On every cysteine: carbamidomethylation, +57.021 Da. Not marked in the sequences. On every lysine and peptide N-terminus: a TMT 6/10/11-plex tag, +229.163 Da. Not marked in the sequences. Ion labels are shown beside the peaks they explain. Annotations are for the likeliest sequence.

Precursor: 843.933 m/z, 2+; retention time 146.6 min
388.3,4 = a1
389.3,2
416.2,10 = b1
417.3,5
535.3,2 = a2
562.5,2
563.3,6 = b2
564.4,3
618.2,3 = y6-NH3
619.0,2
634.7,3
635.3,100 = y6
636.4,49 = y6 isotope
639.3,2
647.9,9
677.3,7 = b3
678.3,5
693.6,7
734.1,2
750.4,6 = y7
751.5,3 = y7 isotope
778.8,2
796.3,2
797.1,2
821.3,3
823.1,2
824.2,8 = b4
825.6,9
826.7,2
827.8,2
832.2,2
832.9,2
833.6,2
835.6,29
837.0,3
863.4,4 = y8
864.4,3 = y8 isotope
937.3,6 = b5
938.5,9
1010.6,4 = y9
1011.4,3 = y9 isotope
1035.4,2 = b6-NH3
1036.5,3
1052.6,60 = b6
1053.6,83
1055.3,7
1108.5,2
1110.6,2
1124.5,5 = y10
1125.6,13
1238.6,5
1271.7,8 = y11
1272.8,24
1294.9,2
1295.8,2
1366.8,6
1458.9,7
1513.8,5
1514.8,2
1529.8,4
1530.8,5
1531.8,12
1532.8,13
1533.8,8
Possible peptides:
- WFNFLDGQGAFR (prob. 0.99)
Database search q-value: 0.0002
Protein's organism: Paratrimastix pyriformis
Observed mass: 1685.851 Da
Order taken from the database: G7-R12

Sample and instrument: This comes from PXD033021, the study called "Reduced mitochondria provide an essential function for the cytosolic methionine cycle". The origin of the sample is Paratrimastix pyriformis. Recorded for this sample: material: cells; tmt channels: differential centrifugation subcellular fractions (LOPIT). Digestion: trypsin. Instrument: Orbitrap Fusion; fragmentation: CID. Fragments were measured at unit resolution, so match them within 0.5 m/z.